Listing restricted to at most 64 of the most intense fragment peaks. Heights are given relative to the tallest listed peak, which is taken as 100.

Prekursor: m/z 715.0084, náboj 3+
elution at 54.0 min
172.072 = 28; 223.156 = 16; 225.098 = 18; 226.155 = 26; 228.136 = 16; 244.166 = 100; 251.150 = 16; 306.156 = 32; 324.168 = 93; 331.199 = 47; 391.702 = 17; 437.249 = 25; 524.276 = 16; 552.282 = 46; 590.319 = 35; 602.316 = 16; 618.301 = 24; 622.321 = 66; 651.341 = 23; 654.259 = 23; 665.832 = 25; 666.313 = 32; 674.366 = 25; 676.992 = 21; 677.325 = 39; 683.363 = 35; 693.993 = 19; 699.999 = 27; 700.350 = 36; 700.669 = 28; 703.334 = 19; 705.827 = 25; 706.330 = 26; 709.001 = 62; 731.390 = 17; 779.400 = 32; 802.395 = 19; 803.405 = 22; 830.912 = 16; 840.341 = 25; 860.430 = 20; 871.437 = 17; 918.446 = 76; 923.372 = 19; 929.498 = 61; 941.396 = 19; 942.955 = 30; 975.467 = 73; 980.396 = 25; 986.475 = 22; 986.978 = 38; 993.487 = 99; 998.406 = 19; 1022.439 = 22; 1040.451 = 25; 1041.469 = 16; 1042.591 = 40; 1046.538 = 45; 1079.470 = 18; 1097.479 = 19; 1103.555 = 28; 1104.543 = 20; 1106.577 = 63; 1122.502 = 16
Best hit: [Carbamidomethyl]-GGSGSHNWGTVKDELTESPK [0.50]
Assignments:
172.072 = 28 [b2]; 223.156 = 16 [?]; 225.098 = 18 [?]; 226.155 = 26 [y2-H2O]; 228.136 = 16 [?]; 244.166 = 100 [y2]; 251.150 = 16 [?]; 306.156 = 32 [?]; 324.168 = 93 [?]; 331.199 = 47 [y3]; 391.702 = 17 [?]; 437.249 = 25 [?]; 524.276 = 16 [?]; 552.282 = 46 [?]; 590.319 = 35 [?]; 602.316 = 16 [?]; 618.301 = 24 [?]; 622.321 = 66 [?]; 651.341 = 23 [?]; 654.259 = 23 [b7]; 665.832 = 25 [?]; 666.313 = 32 [?]; 674.366 = 25 [y6]; 676.992 = 21 [y19^3]; 677.325 = 39 [y19^3 13C]; 683.363 = 35 [?]; 693.993 = 19 [?]; 699.999 = 27 [?]; 700.350 = 36 [?]; 700.669 = 28 [?]; 703.334 = 19 [?]; 705.827 = 25 [?]; 706.330 = 26 [?]; 709.001 = 62 [p-H2O^3]; 731.390 = 17 [?]; 779.400 = 32 [?]; 802.395 = 19 [y14^2]; 803.405 = 22 [y7]; 830.912 = 16 [?]; 840.341 = 25 [b8]; 860.430 = 20 [?]; 871.437 = 17 [?]; 918.446 = 76 [y8]; 923.372 = 19 [?]; 929.498 = 61 [?]; 941.396 = 19 [?]; 942.955 = 30 [y17^2]; 975.467 = 73 [?]; 980.396 = 25 [b10-H2O]; 986.475 = 22 [y18^2]; 986.978 = 38 [y18^2 13C]; 993.487 = 99 [?]; 998.406 = 19 [b10]; 1022.439 = 22 [?]; 1040.451 = 25 [?]; 1041.469 = 16 [?]; 1042.591 = 40 [?]; 1046.538 = 45 [y9]; 1079.470 = 18 [b11-H2O]; 1097.479 = 19 [b11]; 1103.555 = 28 [?]; 1104.543 = 20 [?]; 1106.577 = 63 [?]; 1122.502 = 16 [?]

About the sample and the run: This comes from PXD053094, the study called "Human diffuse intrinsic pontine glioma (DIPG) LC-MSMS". Sample from Homo sapiens. Digestion enzyme: trypsin. Spectra were recorded on Q Exactive HF using HCD fragmentation.